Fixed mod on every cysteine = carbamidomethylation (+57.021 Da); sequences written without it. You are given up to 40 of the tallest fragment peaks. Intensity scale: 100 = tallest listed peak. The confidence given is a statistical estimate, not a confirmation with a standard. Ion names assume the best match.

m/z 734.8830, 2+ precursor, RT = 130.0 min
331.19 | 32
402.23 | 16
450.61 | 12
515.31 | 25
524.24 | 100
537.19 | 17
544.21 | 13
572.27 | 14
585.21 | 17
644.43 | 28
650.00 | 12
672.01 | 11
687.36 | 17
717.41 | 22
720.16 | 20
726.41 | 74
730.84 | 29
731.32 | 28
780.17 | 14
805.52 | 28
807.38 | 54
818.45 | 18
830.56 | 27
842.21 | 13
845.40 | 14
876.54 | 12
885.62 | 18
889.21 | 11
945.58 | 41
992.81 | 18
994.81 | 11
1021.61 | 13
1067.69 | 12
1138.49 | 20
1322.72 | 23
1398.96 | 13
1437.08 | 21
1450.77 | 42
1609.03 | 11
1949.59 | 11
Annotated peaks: 331.19: y3+, 402.23: y4+, 515.31: y5+, 644.43: y6+, 830.56: y8+, 945.58: y9+, 524.24: b5+, 1067.69: b10+, 1138.49: b11+, 1322.72: b13+, 807.38: b8-H2O+
Proposed peptide: [Gln->pyro-Glu]-QGQNLDSVEIALAK
Est. probability: 99%
Mods: cyclisation to pyroglutamate on the N-terminus
Chemical formula: C63H105N17O23
Monoisotopic mass: 1467.7569 Da
Explained intensity: 41%
Bond coverage: 7 of 13
Taxon: Desulfonema magnum
Measured neutral mass: 1467.751 Da
Order not fixed by the main ion series: Q1-L5, S7-V8, L12-A13

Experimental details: Sample origin: Desulfonema magnum str. Montpellier. Recorded for this sample: material: cells; medium: propionate; extract: whole-cell lysate, in-solution tryptic digest (shotgun). The digest was prepared with trypsin. Measured on Bruker Daltonics amaZon series. MS2 resolution: low (0.5 m/z tolerance).